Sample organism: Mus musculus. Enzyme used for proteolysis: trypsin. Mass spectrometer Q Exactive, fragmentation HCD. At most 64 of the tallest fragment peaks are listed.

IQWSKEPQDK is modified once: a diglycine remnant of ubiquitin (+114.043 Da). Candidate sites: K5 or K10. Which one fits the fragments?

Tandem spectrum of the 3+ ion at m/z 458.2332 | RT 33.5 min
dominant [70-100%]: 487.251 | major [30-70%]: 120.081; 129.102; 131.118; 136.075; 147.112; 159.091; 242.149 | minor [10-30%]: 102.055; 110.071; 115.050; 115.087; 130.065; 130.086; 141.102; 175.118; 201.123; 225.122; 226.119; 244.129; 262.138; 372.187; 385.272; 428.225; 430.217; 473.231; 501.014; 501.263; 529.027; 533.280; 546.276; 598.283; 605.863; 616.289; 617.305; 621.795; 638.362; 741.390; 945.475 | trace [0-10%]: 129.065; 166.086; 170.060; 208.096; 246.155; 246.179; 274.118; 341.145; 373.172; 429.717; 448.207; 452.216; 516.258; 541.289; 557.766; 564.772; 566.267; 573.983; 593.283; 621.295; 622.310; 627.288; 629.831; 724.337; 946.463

K5 carries the modification: IQWSK(gg)EPQDK. A modification at K5 accounts for y1 at 147.112, y2 at 262.138 and y4 at 487.251, whereas one at K10 does not.

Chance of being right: 0.99
Marked peaks: 102.055 -> E immonium | 129.102 -> y1-H2O | 130.086 -> y1-NH3 | 147.112 -> y1 | 159.091 -> W immonium | 225.122 -> b2-NH3 | 226.119 -> internal PQ | 242.149 -> b2 | 244.129 -> y4²⁺ | 262.138 -> y2 | 274.118 -> internal WS | 341.145 -> internal PQD | 372.187 -> y3-H2O | 373.172 -> y3-NH3 | 428.225 -> b3 | 429.717 -> y6²⁺ | 473.231 -> y7²⁺ | 487.251 -> y4 | 557.766 -> y8-NH3²⁺ | 566.267 -> y8²⁺ | 598.283 -> y5-H2O | 616.289 -> y5 | 621.295 -> y9-H2O²⁺ | 621.795 -> y9-NH3²⁺ | 945.475 -> y7